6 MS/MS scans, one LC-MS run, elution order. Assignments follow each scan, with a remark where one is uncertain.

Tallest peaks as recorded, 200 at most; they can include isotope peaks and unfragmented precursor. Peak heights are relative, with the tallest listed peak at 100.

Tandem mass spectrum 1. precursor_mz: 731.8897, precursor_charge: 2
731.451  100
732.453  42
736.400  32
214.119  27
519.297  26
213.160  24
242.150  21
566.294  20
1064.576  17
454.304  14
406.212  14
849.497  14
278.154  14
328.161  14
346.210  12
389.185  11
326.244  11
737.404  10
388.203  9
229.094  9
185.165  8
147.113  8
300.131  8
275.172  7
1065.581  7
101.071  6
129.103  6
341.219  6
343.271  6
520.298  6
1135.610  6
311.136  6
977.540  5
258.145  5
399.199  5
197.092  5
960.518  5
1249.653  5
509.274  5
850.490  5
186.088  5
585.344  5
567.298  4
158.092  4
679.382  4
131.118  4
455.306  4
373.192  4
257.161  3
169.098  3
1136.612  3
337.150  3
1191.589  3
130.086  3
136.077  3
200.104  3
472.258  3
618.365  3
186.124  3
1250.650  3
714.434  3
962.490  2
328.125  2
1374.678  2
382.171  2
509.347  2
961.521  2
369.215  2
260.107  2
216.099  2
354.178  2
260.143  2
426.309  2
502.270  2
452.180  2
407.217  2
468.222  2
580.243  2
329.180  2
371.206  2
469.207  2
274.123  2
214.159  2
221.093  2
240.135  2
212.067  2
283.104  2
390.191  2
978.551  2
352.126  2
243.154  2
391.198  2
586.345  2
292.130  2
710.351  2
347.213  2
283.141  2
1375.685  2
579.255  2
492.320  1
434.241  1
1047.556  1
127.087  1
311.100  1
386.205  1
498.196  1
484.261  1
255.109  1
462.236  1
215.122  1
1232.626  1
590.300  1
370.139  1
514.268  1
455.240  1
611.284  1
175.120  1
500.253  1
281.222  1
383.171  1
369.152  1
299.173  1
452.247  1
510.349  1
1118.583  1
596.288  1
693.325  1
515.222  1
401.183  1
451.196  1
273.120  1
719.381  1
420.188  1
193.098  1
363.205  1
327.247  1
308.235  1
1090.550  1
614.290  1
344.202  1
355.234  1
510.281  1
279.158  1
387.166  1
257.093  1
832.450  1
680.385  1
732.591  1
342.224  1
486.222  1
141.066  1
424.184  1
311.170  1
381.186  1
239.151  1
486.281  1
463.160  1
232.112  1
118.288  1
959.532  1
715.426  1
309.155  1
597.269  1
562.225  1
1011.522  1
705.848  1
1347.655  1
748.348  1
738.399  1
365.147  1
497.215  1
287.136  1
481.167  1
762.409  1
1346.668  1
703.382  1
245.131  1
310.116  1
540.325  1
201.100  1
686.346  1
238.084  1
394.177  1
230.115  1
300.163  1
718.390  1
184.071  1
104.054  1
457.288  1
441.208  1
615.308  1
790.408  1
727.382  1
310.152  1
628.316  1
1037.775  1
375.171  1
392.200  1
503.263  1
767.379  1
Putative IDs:
1) VNNASQIGIGYAQK 0.99
Explained intensity: 43% | Residues whose order the peaks leave open: V1-N2
Peak labels: y1 at 147.113 | y2 at 275.172 | y3 at 346.210 | y4 at 509.274 | y5 at 566.294 | y6 at 679.382 | y7 at 736.400 | y9 at 977.540 | y10 at 1064.576 | y11 at 1135.610 | y12 at 1249.653 | b2 at 214.119 | b3 at 328.161 | b4 at 399.199 | b6 at 614.290 | y1-H2O at 129.103 | y1-NH3 at 130.086 | y2-H2O at 257.161 | y2-NH3 at 258.145 | y3-NH3 at 329.180 | y8-NH3 at 832.450 | y9-NH3 at 960.518 | y10-NH3 at 1047.556 | y11-NH3 at 1118.583 | y12-NH3 at 1232.626 | y13-NH3 at 1346.668 | b2-NH3 at 197.092 | b3-H2O at 310.152 | b3-NH3 at 311.136 | b4-H2O at 381.186 | b4-NH3 at 382.171 | b5-H2O at 468.222 | b5-NH3 at 469.207 | b6-NH3 at 597.269 | b7-NH3 at 710.351 | a2 at 186.124 | a4 at 371.206 | internal NA-CO at 158.092 | internal NA at 186.088 | internal GY-CO at 193.098 | internal AQ at 200.104 | internal NN-CO at 201.100 | internal SQ at 216.099 | internal GY at 221.093 | internal NN at 229.094 | internal QI at 242.150 | internal NAS-H2O at 255.109 | internal NAS at 273.120 | internal ASQ at 287.136 | internal GYA at 292.130 | internal QIG at 299.173 | internal NNA at 300.131 | internal IGIG at 341.219 | internal SQIG at 386.205 | internal NNAS at 387.166 | internal GIGY at 391.198 | internal GYAQ at 420.188 | Q immonium at 101.071 | Y immonium at 136.077 | b2 isotope at 215.122 | internal QI isotope at 243.154 | internal IGIG isotope at 342.224 | y3 isotope at 347.213 | b4-NH3 isotope at 383.171 | internal GIGY isotope at 392.200 | y4 isotope at 510.281 | y5 isotope at 567.298 | y6 isotope at 680.385 | y7 isotope at 737.404 | y9-NH3 isotope at 961.521 | y9 isotope at 978.551 | y10 isotope at 1065.581 | y11 isotope at 1136.612 | y12 isotope at 1250.650

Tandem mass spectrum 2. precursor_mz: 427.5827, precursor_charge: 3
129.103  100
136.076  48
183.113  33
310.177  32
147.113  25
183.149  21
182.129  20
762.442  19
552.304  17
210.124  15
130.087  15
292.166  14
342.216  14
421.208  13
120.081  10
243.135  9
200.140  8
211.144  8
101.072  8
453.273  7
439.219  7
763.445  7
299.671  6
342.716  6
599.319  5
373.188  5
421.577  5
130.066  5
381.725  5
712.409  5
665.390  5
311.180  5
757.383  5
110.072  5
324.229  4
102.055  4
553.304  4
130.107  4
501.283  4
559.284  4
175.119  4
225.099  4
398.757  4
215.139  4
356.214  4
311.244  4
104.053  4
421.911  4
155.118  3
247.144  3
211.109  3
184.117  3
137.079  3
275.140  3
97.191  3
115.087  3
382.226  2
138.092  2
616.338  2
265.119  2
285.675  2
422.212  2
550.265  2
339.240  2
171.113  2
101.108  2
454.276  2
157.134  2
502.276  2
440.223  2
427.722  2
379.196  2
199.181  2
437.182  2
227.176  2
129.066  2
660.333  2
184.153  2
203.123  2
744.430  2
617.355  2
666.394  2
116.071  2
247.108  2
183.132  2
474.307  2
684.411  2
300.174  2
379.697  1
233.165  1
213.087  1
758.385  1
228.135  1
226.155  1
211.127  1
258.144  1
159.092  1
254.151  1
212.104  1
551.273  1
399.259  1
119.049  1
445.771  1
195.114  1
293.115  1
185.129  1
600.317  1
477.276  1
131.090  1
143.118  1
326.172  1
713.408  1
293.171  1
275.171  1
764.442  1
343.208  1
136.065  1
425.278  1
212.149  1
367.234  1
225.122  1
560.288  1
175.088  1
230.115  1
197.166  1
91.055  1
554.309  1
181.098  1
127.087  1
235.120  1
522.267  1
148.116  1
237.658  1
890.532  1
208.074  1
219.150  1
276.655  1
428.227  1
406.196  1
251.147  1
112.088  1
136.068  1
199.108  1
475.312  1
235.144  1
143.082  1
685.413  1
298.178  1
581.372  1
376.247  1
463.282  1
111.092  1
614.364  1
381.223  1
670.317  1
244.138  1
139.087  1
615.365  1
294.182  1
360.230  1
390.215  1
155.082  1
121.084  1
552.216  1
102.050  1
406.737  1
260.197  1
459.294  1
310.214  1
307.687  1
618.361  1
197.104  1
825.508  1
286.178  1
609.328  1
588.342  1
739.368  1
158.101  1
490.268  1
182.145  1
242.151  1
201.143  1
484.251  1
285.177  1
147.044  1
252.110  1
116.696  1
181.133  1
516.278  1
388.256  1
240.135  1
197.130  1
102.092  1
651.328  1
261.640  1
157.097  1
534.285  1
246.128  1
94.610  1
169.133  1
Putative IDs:
1) QVYKPILEYK 0.99
Explained intensity: 66% | Residues whose order the peaks leave open: Q1-V2
Peak labels: y1 at 147.113 | y2 at 310.177 | y3 at 439.219 | y4 at 552.304 | y4 2+ at 276.655 | y5 at 665.390 | y6 at 762.442 | y6 2+ at 381.725 | y7 at 890.532 | y7 2+ at 445.771 | b2 at 228.135 | y1-H2O at 129.103 | y1-NH3 at 130.087 | y2-H2O at 292.166 | y3-H2O at 421.208 | y6-H2O at 744.430 | b2-H2O at 210.124 | b2-NH3 at 211.109 | b3-H2O at 373.188 | b4-H2O at 501.283 | b4-H2O 2+ at 251.147 | b5-NH3 at 599.319 | b5-H2O 2+ at 299.671 | b6-NH3 at 712.409 | b6-H2O 2+ at 356.214 | b8-H2O 2+ at 477.276 | a1 at 101.072 | a2 at 200.140 | p-H2O 3+ at 421.577 | internal PI-CO at 183.149 | internal IL-CO at 199.181 | internal PI at 211.144 | internal LE-CO at 215.139 | internal LE-H2O at 225.122 | internal KP at 226.155 | internal IL at 227.176 | internal LE at 243.135 | internal EY-CO at 265.119 | internal EY at 293.115 | internal PIL at 324.229 | internal KPI at 339.240 | internal LEY at 406.196 | internal PILE at 453.273 | internal PILEY at 616.338 | K immonium at 101.108 | E immonium at 102.055 | Y immonium at 136.076 | y1-H2O isotope at 130.107 | y1-NH3 isotope at 131.090 | Y immonium isotope at 137.079 | y1 isotope at 148.116 | internal PI-CO isotope at 184.153 | a2 isotope at 201.143 | b2-H2O isotope at 211.127 | internal PI isotope at 212.149 | internal LE isotope at 244.138 | y2-H2O isotope at 293.171 | b5-H2O 2+ isotope at 300.174 | y2 isotope at 311.180 | y6 2+ isotope at 382.226 | p-H2O 3+ isotope at 421.911 | y3-H2O isotope at 422.212 | y3 isotope at 440.223 | internal PILE isotope at 454.276 | y4 isotope at 553.304 | y4 2nd isotope at 554.309 | y5 isotope at 666.394 | b6-NH3 isotope at 713.408 | y6 isotope at 763.445 | y6 2nd isotope at 764.442

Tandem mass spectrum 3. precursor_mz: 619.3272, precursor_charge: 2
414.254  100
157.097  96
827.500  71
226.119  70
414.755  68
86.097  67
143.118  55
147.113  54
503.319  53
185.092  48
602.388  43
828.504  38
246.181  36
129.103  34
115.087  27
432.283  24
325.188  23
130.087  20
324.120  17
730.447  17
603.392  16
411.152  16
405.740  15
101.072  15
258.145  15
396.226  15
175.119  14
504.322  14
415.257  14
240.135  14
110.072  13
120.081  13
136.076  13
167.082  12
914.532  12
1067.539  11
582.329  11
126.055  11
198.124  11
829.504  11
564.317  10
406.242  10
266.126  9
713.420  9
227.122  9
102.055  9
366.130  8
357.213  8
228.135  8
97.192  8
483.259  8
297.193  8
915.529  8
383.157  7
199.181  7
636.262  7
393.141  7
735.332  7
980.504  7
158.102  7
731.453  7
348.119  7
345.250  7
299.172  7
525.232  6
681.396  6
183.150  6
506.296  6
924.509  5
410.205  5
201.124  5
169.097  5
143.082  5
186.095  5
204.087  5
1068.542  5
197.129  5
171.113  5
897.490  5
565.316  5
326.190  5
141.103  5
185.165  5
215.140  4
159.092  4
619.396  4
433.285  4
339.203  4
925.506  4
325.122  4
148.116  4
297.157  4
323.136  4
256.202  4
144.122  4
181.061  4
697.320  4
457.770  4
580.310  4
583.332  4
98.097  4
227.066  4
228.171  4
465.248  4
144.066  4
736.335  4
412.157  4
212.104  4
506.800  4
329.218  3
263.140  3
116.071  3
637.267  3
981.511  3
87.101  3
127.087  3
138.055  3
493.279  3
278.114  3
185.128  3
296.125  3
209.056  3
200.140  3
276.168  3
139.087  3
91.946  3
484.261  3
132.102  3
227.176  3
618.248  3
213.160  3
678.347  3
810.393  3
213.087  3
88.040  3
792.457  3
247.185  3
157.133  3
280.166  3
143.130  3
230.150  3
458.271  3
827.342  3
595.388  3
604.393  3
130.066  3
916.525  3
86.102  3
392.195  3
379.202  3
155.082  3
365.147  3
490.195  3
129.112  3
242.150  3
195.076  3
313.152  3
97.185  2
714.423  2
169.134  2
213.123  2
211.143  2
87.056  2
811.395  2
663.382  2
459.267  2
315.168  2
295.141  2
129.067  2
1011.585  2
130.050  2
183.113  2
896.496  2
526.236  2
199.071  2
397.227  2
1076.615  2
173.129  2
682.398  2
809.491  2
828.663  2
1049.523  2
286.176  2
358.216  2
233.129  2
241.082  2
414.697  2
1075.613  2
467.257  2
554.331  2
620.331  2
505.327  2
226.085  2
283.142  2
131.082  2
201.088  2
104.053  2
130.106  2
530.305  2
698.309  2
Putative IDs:
1) [Gln->pyro-Glu]-QDPSPQVASVVK 0.99
Explained intensity: 52% | Residues whose order the peaks leave open: Q1-D2
Peak labels: y1 at 147.113 | y2 at 246.181 | y3 at 345.250 | y4 at 432.283 | y5 at 503.319 | y6 at 602.388 | y7 at 730.447 | y8 at 827.500 | y8 2+ at 414.254 | y9 at 914.532 | y9 2+ at 457.770 | y10 at 1011.585 | y10 2+ at 506.296 | b2 at 227.066 | b3 at 324.120 | b4 at 411.152 | b6 at 636.262 | b7 at 735.332 | y1-H2O at 129.103 | y1-NH3 at 130.087 | y2-H2O at 228.171 | y7-NH3 at 713.420 | y7-NH3 2+ at 357.213 | y8-H2O at 809.491 | y8-NH3 2+ at 405.740 | b2-H2O at 209.056 | b4-H2O at 393.141 | b5-H2O at 490.195 | a2 at 199.071 | a3 at 296.125 | a4 at 383.157 | internal VAS-H2O at 240.135 | internal VAS at 258.145 | internal SVV at 286.176 | internal SPQ-H2O at 295.141 | internal QVA at 299.172 | internal SPQ at 313.152 | internal PQV at 325.188 | internal PQVA at 396.226 | internal PSPQ at 410.205 | internal PQVAS at 483.259 | internal PSPQVA at 580.310 | internal PQVASV at 582.329 | D immonium at 88.040 | Q immonium at 101.072 | y1 isotope at 148.116 | y2 isotope at 247.185 | b3 isotope at 325.122 | internal PQV isotope at 326.190 | internal PQVA isotope at 397.227 | y8-NH3 2+ isotope at 406.242 | b4 isotope at 412.157 | y8 2+ isotope at 414.755 | y8 2+ 2nd isotope at 415.257 | y4 isotope at 433.285 | y9 2+ isotope at 458.271 | internal PQVAS isotope at 484.261 | y5 isotope at 504.322 | y5 2nd isotope at 505.327 | y10 2+ isotope at 506.800 | internal PQVASV isotope at 583.332 | y6 isotope at 603.392 | y6 2nd isotope at 604.393 | b6 isotope at 637.267 | y7-NH3 isotope at 714.423 | y7 isotope at 731.453 | b7 isotope at 736.335 | y8 isotope at 828.504 | y8 2nd isotope at 829.504 | y9 isotope at 915.529 | y9 2nd isotope at 916.525

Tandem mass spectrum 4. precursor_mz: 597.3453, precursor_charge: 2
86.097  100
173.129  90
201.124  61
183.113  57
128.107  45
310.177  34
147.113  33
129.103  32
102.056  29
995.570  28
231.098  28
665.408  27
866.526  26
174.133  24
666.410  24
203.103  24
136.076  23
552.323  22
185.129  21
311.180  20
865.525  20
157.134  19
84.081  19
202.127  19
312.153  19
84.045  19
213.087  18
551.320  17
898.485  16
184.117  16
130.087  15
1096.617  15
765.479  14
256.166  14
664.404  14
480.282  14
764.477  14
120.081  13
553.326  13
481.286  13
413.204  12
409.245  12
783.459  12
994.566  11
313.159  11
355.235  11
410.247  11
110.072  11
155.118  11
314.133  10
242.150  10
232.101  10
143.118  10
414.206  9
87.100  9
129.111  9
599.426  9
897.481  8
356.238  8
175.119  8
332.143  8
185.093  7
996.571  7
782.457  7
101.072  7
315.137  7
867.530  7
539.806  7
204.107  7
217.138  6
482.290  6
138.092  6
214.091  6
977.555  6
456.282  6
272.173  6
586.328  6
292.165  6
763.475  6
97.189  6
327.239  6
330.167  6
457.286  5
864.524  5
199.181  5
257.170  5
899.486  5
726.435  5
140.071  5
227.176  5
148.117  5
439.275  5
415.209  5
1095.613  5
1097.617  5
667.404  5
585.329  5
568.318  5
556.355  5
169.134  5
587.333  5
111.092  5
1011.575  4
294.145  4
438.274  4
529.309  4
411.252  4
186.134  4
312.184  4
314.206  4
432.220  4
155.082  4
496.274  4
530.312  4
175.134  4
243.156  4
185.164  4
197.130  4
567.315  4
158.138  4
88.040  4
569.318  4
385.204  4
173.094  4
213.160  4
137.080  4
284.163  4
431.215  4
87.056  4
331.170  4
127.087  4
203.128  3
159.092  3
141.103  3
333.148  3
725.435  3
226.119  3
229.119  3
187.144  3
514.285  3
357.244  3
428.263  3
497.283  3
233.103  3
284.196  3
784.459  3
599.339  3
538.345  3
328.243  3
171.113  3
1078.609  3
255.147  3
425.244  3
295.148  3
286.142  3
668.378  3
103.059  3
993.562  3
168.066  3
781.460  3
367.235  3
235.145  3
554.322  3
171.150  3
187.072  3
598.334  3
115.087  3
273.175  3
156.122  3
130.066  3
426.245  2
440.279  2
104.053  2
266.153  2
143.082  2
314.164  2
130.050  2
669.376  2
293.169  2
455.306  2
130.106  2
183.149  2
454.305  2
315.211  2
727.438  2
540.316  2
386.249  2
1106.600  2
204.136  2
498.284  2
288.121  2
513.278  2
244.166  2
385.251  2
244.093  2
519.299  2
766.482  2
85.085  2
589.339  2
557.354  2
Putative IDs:
1) VTETVLAAVYK 0.99
Explained intensity: 44% | Residues whose order the peaks leave open: V1-T2
Peak labels: y1 at 147.113 | y2 at 310.177 | y3 at 409.245 | y4 at 480.282 | y5 at 551.320 | y6 at 664.404 | y7 at 763.475 | y8 at 864.524 | y9 at 993.562 | b2 at 201.124 | b3 at 330.167 | b4 at 431.215 | y1-H2O at 129.103 | y1-NH3 at 130.087 | y2-H2O at 292.165 | b2-H2O at 183.113 | b3-H2O at 312.153 | b4-H2O at 413.204 | a2 at 173.129 | internal AAV at 242.150 | internal LAA at 256.166 | internal VLA at 284.196 | internal TET-H2O at 314.133 | internal TVL at 314.206 | internal TET at 332.143 | internal VLAA at 355.235 | E-H2O immonium at 84.045 | K-NH3 immonium at 84.081 | L/I immonium at 86.097 | E immonium at 102.056 | Y immonium at 136.076 | K-NH3 immonium isotope at 85.085 | L/I immonium isotope at 87.100 | E immonium isotope at 103.059 | Y immonium isotope at 137.080 | y1 isotope at 148.117 | a2 isotope at 174.133 | a2 2nd isotope at 175.134 | b2-H2O isotope at 184.117 | b2 isotope at 202.127 | b2 2nd isotope at 203.128 | internal AAV isotope at 243.156 | internal LAA isotope at 257.170 | y2-H2O isotope at 293.169 | internal TET isotope at 333.148

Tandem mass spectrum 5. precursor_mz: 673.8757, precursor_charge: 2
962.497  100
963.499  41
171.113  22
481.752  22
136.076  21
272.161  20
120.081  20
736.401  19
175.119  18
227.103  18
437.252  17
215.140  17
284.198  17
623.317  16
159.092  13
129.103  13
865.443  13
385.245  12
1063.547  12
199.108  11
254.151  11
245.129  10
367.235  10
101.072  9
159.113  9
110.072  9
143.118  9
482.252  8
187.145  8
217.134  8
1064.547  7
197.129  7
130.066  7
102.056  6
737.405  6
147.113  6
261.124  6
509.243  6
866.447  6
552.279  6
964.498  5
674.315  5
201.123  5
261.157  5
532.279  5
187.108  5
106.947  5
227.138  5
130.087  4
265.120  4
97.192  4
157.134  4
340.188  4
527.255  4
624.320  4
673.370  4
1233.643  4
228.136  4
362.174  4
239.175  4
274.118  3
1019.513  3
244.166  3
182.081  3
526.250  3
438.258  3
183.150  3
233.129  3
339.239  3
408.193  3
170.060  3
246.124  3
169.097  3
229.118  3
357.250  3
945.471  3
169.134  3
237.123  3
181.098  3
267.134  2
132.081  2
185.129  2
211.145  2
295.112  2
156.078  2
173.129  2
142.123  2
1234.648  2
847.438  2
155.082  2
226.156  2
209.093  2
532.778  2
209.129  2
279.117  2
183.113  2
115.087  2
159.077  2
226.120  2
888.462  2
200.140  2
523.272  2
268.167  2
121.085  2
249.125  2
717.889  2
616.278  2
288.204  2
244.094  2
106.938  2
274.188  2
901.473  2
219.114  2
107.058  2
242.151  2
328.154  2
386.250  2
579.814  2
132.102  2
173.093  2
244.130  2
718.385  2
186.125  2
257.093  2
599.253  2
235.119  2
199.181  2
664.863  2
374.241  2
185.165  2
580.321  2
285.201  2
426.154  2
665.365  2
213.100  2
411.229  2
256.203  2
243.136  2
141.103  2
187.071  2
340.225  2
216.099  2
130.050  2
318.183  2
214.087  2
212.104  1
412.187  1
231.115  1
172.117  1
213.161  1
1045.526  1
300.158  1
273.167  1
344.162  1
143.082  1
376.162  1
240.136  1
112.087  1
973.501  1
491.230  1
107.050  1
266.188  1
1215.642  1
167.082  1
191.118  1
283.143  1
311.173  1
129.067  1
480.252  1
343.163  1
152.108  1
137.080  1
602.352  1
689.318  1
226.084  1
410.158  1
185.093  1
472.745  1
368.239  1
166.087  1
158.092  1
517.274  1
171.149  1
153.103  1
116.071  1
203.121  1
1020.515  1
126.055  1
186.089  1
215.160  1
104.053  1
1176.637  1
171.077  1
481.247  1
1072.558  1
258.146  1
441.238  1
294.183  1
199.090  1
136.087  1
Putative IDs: not identified

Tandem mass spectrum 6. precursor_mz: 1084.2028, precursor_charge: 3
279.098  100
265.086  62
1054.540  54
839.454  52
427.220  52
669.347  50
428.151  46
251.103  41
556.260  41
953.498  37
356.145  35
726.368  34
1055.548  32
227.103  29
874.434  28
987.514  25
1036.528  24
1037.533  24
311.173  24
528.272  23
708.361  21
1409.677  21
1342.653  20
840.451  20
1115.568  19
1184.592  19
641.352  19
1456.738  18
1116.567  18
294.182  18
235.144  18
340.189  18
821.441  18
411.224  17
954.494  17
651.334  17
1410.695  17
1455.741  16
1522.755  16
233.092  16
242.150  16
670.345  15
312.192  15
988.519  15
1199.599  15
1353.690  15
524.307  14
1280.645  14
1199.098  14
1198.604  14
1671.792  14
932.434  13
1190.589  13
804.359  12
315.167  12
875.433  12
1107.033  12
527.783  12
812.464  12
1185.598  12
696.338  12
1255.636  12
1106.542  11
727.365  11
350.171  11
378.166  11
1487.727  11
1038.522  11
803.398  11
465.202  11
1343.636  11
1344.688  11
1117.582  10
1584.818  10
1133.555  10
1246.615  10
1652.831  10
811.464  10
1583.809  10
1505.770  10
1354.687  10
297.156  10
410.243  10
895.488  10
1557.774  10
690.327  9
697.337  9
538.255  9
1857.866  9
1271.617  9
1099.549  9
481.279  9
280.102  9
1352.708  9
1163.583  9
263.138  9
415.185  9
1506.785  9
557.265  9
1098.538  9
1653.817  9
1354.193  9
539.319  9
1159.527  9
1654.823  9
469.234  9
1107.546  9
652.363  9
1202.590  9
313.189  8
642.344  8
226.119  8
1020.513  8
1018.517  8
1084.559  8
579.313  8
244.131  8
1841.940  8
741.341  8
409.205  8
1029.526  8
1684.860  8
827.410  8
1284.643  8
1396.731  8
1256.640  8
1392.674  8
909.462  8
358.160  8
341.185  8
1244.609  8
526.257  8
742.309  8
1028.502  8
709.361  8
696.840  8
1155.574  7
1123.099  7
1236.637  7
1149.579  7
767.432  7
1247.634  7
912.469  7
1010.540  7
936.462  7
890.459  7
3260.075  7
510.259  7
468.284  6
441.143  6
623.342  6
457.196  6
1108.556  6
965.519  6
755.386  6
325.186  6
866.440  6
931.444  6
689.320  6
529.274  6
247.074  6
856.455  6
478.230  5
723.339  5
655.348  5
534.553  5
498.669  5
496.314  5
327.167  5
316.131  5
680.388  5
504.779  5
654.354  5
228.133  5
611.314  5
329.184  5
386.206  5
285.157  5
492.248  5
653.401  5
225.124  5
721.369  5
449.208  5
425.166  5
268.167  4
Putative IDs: unidentified

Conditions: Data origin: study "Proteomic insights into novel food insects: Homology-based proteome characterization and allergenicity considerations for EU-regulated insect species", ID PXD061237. Conditions of this sample: material: dried whole insect powder. Proteins were subjected to digestion with trypsin. What were the spectra measured on? Q Exactive HF.